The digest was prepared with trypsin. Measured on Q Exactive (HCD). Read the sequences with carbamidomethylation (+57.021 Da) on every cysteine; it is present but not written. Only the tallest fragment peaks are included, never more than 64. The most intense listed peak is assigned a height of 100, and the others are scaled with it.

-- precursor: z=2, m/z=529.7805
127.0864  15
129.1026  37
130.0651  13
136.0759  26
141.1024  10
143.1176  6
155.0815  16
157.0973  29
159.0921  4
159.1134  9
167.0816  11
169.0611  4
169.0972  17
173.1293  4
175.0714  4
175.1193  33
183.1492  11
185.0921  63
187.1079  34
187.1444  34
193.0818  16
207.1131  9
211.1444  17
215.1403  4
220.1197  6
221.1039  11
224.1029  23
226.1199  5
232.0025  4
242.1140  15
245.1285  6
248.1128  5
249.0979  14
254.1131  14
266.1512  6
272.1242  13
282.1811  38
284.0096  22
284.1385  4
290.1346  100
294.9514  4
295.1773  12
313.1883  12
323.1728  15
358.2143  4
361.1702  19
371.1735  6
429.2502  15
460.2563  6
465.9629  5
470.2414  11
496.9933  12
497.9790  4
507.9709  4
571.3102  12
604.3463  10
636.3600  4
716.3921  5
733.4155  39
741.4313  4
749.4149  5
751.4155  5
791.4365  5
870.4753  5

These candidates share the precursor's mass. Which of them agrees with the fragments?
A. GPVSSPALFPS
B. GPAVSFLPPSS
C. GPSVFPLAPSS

C, i.e. GPSVFPLAPSS. Matched fragment ions of the b and y series: 1 for A, 4 for B and 6 for C.

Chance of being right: 0.99
Marked peaks: 127.0864 a2; 155.0815 b2; 175.0714 y2-H2O; 193.0818 y2; 224.1029 b3-H2O; 242.1140 b3; 272.1242 y3-H2O; 282.1811 PLA internal; 290.1346 y3; 323.1728 b4-H2O; 358.2143 FPL internal; 361.1702 y4; 429.2502 FPLA internal; 470.2414 b5-H2O; 571.3102 y6; 751.4155 b8-H2O